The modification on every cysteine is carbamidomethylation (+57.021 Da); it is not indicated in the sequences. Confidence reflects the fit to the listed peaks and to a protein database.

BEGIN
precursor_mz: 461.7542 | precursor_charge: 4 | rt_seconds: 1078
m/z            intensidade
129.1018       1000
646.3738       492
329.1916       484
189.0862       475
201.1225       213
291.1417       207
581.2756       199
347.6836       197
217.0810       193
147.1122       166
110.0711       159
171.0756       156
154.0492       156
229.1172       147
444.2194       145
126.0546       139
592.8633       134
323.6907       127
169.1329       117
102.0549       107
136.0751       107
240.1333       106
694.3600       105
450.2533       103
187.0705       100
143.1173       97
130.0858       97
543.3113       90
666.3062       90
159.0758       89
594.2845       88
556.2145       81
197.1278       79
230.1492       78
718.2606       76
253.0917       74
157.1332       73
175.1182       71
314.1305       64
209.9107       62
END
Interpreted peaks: 147.1122: y1+, 450.2533: y4+, 646.3738: y6+, 323.6907: y6++, 592.8633: y11++, 543.3113: y15+++, 217.0810: b2+, 129.1018: y1-H2O+, 130.0858: y1-NH3+, 230.1492: y2-H2O+, 189.0862: a2+, 102.0549: imm E
Suggested sequence: SEGEEKPVTLKPVTTTK
Chance of being right: 90%
Runners-up: -
Modified residues: none | Matched intensity: 45% | Bond coverage: 5 of 16 | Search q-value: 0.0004 | Observed mass: 1842.988 Da

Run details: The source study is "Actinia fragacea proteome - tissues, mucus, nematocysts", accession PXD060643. The material is from Actinia fragacea. Experimental condition: extract: SDT buffer protein extract, trypsin digest. Digested with trypsin. Instrument = Q Exactive HF; fragmentation = HCD.